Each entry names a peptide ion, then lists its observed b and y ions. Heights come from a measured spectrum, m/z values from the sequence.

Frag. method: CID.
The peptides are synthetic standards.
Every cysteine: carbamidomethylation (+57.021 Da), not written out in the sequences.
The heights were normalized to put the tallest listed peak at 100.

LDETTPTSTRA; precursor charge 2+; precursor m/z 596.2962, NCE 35
pic 632.336 intensité 100 y6
pic 560.256 intensité 21 b5
pic 733.384 intensité 19 y7
pic 834.432 intensité 12 y8
pic 551.772 intensité 9 b10²⁺
pic 963.474 intensité 7 y9
pic 358.161 intensité 6 b3
pic 459.209 intensité 6 b4
pic 229.118 intensité 5 b2
pic 434.236 intensité 4 y4
pic 482.241 intensité 4 y9²⁺
pic 316.672 intensité 3 y6²⁺
pic 347.204 intensité 3 y3
pic 246.156 intensité 2 y2
pic 535.283 intensité 2 y5
pic 758.357 intensité 2 b7
pic 1078.501 intensité 2 y10

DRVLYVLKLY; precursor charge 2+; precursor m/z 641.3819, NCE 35
pic 550.845 intensité 100 b9²⁺
pic 859.504 intensité 57 b7
pic 987.599 intensité 36 b8
pic 746.420 intensité 22 b6
pic 583.868 intensité 19 y9²⁺
pic 536.344 intensité 12 y4
pic 484.288 intensité 10 b4
pic 295.165 intensité 8 y2
pic 423.260 intensité 8 y3
pic 494.303 intensité 5 b8²⁺
pic 647.351 intensité 5 b5
pic 798.476 intensité 1 y6

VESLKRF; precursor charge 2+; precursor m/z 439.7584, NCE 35
pic 325.703 intensité 100 y5²⁺
pic 650.398 intensité 97 y5
pic 390.224 intensité 44 y6²⁺
pic 229.118 intensité 36 b2
pic 713.430 intensité 35 b6
pic 166.086 intensité 29 y1
pic 357.219 intensité 25 b6²⁺
pic 450.282 intensité 17 y3
pic 563.366 intensité 14 y4
pic 322.187 intensité 13 y2
pic 316.150 intensité 8 b3
pic 779.441 intensité 6 y6
pic 429.234 intensité 4 b4
pic 282.187 intensité 2 y4²⁺
pic 557.329 intensité 1 b5

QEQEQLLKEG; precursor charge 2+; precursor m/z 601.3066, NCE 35
pic 333.177 intensité 100 y3
pic 563.791 intensité 77 b9²⁺
pic 869.436 intensité 55 b7
pic 446.261 intensité 42 y4
pic 559.345 intensité 27 y5
pic 997.531 intensité 22 b8
pic 258.108 intensité 18 b2
pic 944.505 intensité 15 y8
pic 756.352 intensité 13 b6
pic 205.082 intensité 12 y2
pic 472.756 intensité 12 y8²⁺
pic 687.404 intensité 12 y6
pic 816.446 intensité 10 y7
pic 499.269 intensité 8 b8²⁺
pic 386.167 intensité 6 b3
pic 537.277 intensité 6 y9²⁺
pic 515.210 intensité 5 b4
pic 344.205 intensité 4 y6²⁺
pic 643.268 intensité 4 b5
pic 408.727 intensité 1 y7²⁺

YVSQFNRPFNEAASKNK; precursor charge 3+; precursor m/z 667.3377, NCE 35
pic 869.437 intensité 100 y15²⁺
pic 761.892 intensité 18 y13²⁺
pic 825.921 intensité 9 y14²⁺
pic 631.336 intensité 8 y11²⁺
pic 762.865 intensité 8 b13²⁺
pic 688.357 intensité 7 y12²⁺
pic 861.442 intensité 7 y8
pic 618.357 intensité 6 y6
pic 625.298 intensité 6 b5
pic 747.400 intensité 5 y7
pic 918.971 intensité 5 y16²⁺
pic 263.139 intensité 4 b2
pic 547.320 intensité 4 y5
pic 627.307 intensité 4 b10²⁺
pic 553.285 intensité 3 y10²⁺
pic 570.285 intensité 3 b9²⁺
pic 691.828 intensité 3 b11²⁺
pic 727.347 intensité 3 b12²⁺
pic 927.450 intensité 3 b16²⁺
pic 431.225 intensité 2 y8²⁺
pic 476.283 intensité 2 y4
pic 478.230 intensité 2 b4
pic 739.341 intensité 2 b6
pic 806.381 intensité 2 b14²⁺
pic 895.442 intensité 2 b7
pic 261.156 intensité 1 y2
pic 374.203 intensité 1 y7²⁺
pic 496.751 intensité 1 b8²⁺
pic 1105.564 intensité 1 y10

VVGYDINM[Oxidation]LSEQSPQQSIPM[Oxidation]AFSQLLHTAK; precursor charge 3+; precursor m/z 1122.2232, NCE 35
pic 1359.709 intensité 100 y12
pic 680.358 intensité 94 y12²⁺
pic 1172.584 intensité 50 y21²⁺
pic 1000.517 intensité 40 y18²⁺
pic 1583.763 intensité 38 y28²⁺
pic 1473.720 intensité 36 y26²⁺
pic 957.001 intensité 28 y17²⁺
pic 1302.643 intensité 24 y23²⁺
pic 1452.667 intensité 15 b13
pic 1365.635 intensité 14 b12
pic 780.416 intensité 13 y14²⁺
pic 897.515 intensité 13 y8
pic 1021.502 intensité 13 b9
pic 1064.546 intensité 13 y19²⁺
pic 1229.126 intensité 13 y22²⁺
pic 736.900 intensité 12 y13²⁺
pic 1416.207 intensité 11 y25²⁺
pic 1044.584 intensité 10 y9
pic 908.418 intensité 9 b8
pic 1237.577 intensité 6 b11
pic 456.257 intensité 5 y4
pic 569.341 intensité 5 y5
pic 1677.779 intensité 5 b15
pic 647.340 intensité 4 b6
pic 682.425 intensité 4 y6
pic 810.483 intensité 4 y7
pic 844.445 intensité 4 y15²⁺
pic 1555.252 intensité 4 y27²⁺
pic 534.256 intensité 3 b5
pic 761.383 intensité 3 b7
pic 1262.656 intensité 3 y11
pic 1559.825 intensité 3 y14
pic 1805.837 intensité 3 b16
pic 419.229 intensité 2 b4
pic 558.314 intensité 2 y10²⁺
pic 631.832 intensité 2 y11²⁺
pic 1108.534 intensité 2 b10
pic 1129.068 intensité 2 y20²⁺
pic 1472.793 intensité 2 y13
pic 1523.736 intensité 2 b27²⁺
pic 1549.720 intensité 2 b14
pic 1609.778 intensité 2 b29²⁺
pic 1633.297 intensité 2 y29²⁺
pic 1892.870 intensité 2 b17
pic 522.795 intensité 1 y9²⁺

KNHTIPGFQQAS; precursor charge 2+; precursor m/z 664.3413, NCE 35
pic 734.347 intensité 100 y7
pic 594.336 intensité 69 b5
pic 576.301 intensité 28 b10²⁺
pic 611.820 intensité 28 b11²⁺
pic 847.431 intensité 5 y8
pic 895.478 intensité 4 b8
pic 1023.537 intensité 4 b9
pic 481.252 intensité 3 b4
pic 600.294 intensité 3 y11²⁺
pic 637.294 intensité 3 y6
pic 1085.537 intensité 3 y10
pic 380.204 intensité 2 b3
pic 512.272 intensité 2 b9²⁺
pic 543.272 intensité 2 y10²⁺
pic 1199.580 intensité 2 y11
pic 243.145 intensité 1 b2
pic 433.204 intensité 1 y4
pic 580.273 intensité 1 y5
pic 691.389 intensité 1 b6
pic 948.479 intensité 1 y9

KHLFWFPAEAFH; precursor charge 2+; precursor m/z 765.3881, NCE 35
pic 701.341 intensité 100 y11²⁺
pic 1151.531 intensité 36 y9
pic 671.315 intensité 34 y6
pic 1374.699 intensité 34 b11
pic 818.383 intensité 27 y7
pic 1004.462 intensité 25 y8
pic 859.461 intensité 24 b6
pic 1264.615 intensité 24 y10
pic 712.393 intensité 17 b5
pic 1227.631 intensité 10 b10
pic 1156.594 intensité 8 b9
pic 526.314 intensité 7 b4
pic 614.319 intensité 6 b10²⁺
pic 374.182 intensité 5 y3
pic 379.245 intensité 5 b3
pic 266.161 intensité 4 b2
pic 303.145 intensité 4 y2
pic 687.853 intensité 4 b11²⁺
pic 503.225 intensité 2 y4
pic 574.262 intensité 2 y5
pic 1027.551 intensité 2 b8
pic 1401.674 intensité 2 y11
pic 578.801 intensité 1 b9²⁺
pic 956.514 intensité 1 b7

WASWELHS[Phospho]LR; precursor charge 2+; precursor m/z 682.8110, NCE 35
pic 554.253 intensité 100 y8²⁺
pic 660.278 intensité 36 b5
pic 589.771 intensité 34 y9²⁺
pic 455.201 intensité 29 y3
pic 705.344 intensité 25 y5
pic 288.203 intensité 20 y2
pic 592.260 intensité 20 y4
pic 910.421 intensité 20 b7
pic 1107.498 intensité 19 y8
pic 1020.466 intensité 18 y7
pic 510.737 intensité 16 y7²⁺
pic 345.156 intensité 14 b3
pic 834.387 intensité 14 y6
pic 455.714 intensité 13 b7²⁺
pic 531.235 intensité 13 b4
pic 258.124 intensité 8 b2
pic 595.755 intensité 8 b9²⁺
pic 1190.503 intensité 8 b9
pic 539.213 intensité 7 b8²⁺
pic 773.362 intensité 7 b6
pic 1077.419 intensité 6 b8
pic 417.697 intensité 4 y6²⁺
pic 353.176 intensité 2 y5²⁺
pic 1178.535 intensité 1 y9